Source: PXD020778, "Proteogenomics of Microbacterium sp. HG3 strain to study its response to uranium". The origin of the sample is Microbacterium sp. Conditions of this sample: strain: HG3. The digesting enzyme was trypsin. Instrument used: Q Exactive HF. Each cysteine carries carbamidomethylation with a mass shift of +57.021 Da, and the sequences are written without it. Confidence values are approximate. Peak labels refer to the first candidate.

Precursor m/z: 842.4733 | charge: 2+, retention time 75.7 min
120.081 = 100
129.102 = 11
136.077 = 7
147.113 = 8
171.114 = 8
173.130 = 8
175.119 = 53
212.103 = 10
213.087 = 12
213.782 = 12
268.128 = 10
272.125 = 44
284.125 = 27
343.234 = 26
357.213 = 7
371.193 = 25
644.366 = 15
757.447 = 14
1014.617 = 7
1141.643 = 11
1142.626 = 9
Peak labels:
- y1, 175.119
- b3, 272.125
- b4, 371.193
- y9, 1014.617
Peptide: DGVVLADGLAIESLRR
Estimated probability: 45%
Competing matches: DGVVIADGLAIESLRR (confidence 45%)
Measured neutral mass: 1682.932 Da